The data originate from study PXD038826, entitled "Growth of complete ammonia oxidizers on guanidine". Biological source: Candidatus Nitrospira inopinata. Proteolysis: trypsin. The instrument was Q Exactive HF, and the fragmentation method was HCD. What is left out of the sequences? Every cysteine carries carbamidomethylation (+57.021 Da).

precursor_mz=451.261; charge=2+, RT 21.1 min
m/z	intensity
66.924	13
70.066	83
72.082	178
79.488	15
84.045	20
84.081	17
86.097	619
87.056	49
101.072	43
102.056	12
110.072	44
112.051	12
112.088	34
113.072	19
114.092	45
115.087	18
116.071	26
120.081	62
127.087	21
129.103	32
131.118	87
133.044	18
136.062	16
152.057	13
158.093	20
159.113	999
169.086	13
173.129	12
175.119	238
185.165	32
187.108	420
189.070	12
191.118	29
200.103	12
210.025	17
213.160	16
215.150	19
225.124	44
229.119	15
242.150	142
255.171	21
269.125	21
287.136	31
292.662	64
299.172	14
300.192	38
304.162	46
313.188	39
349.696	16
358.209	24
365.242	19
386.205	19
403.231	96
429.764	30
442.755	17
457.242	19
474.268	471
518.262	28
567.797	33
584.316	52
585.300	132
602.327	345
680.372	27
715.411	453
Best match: SVLQAVER
Assignment confidence: confident, 99%
Calculated monoisotopic mass: 900.5029 Da | Intensity explained: 83% | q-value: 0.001 | Protein match: Histidinol dehydrogenase (hisD, A0A0S4KP49) | Position in protein: 35-42 | Protein's organism: Candidatus Nitrospira | Precursor neutral mass: 900.507 Da | Order taken from the database: S1-V2
Interpreted peaks: y1 175.119; y2 304.162; y3 403.231; y4 474.268; y5 602.327; y6 715.411; y6 2+ 358.209; b2 187.108; b3 300.192; y1-NH3 158.093; y2-NH3 287.136; y3-NH3 386.205; y4-NH3 457.242; y5-H2O 584.316; y5-NH3 585.300; y5-H2O 2+ 292.662; y6-NH3 2+ 349.696; a2 159.113; int. VL-CO 185.165; int. QA 200.103; int. VL 213.160; int. VE 229.119; int. LQ 242.150; int. QAV 299.172; int. LQA 313.188; imm V 72.082; imm E-H2O 84.045; imm L/I 86.097; imm Q 101.072; imm E 102.056; imm R-NH3 112.088